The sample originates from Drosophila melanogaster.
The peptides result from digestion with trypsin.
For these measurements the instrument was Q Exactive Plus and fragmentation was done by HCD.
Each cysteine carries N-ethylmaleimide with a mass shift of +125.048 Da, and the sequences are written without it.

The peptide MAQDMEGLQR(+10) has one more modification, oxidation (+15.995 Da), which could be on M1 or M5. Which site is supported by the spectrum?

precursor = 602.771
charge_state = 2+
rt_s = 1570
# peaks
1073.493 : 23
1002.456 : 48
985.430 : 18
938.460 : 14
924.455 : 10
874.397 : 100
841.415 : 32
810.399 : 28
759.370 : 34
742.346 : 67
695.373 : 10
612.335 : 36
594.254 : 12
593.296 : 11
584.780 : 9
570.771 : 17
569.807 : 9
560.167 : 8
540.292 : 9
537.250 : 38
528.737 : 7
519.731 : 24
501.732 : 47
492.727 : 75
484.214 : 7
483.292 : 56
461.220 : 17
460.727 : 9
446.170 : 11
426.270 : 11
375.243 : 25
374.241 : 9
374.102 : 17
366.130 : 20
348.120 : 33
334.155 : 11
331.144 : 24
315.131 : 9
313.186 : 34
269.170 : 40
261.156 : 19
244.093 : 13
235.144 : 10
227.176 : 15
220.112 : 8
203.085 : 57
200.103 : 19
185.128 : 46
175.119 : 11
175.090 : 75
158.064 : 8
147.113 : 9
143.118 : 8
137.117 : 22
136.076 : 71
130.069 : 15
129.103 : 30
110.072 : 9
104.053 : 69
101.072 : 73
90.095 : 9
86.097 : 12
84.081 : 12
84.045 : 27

It is M5, and not M1, that fits b2 at 203.085, y7 at 874.397 and y8 at 1002.456. The answer is M5, corresponding to MAQDM(ox)EGLQR(+10).

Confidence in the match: almost certain, 99%
Ion assignments: y1 185.128, y2 313.186, y3 426.270, y4 483.292, y5 612.335, y6 759.370, y7 874.397, y8 1002.456, y8 2+ 501.732, y9 1073.493, y9 2+ 537.250, b2 203.085, b3 331.144, b4 446.170, y6-CH4SO 695.373, y6-NH3 742.346, y7-CH4SO 810.399, y8-CH4SO 938.460, y8-NH3 985.430, y8-H2O 2+ 492.727, y9-NH3 2+ 528.737, a2 175.090, parent-CH4SO 2+ 570.771, parent-NH3 2+ 594.254, AQ internal 200.103, QD internal 244.093, AQD internal 315.131, imm(E-H2O) 84.045, imm(L/I) 86.097, imm(Q) 101.072, imm(M) 104.053